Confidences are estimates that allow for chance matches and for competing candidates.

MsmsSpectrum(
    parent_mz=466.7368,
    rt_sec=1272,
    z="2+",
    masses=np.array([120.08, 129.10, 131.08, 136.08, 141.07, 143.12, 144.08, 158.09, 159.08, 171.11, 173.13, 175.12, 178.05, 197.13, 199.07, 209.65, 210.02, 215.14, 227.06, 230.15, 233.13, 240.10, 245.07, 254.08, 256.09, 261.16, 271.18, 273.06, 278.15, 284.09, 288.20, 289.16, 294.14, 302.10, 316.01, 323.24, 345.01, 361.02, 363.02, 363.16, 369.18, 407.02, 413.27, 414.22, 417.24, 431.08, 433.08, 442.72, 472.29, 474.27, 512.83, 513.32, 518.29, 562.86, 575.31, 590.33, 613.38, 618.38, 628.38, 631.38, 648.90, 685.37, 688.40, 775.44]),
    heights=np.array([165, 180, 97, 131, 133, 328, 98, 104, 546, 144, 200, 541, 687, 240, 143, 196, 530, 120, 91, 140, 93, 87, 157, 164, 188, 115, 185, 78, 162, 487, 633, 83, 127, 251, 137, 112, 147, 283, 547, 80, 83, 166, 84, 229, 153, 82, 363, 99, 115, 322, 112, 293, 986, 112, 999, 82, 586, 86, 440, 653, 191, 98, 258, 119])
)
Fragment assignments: y1-NH3 at 158.09; y1 at 175.12; b2-H2O at 227.06; b2 at 245.07; y2-NH3 at 271.18; y2 at 288.20; y4 at 474.27; y5 at 575.31; y6 at 688.40
Peptide call: EDLTDAIR (0.99)
Calculated mass: 931.4611 Da
Precursor error: -2.2 ppm
Taxon: Mus musculus
Measured neutral mass: 931.459 Da
Residues whose order the peaks leave open: E1-D2, D5-A6

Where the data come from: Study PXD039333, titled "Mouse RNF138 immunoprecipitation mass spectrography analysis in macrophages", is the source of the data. The sample was taken from Mus musculus. The study asks how the E3 ubiquitin ligase RNF138 negatively regulates the inflammatory innate response in macrophages, looking for its interaction partners such as SMARCC1. RNF138 co-immunoprecipitates from mouse RAW264.7 macrophage cells were analysed in three replicates by mass spectrometry. Experimental condition: strain: RAW264.7; material: macrophage cells; extract: co-immunoprecipitate, in-gel tryptic digest. Protein cleavage by trypsin. Setup: Q Exactive HF, HCD.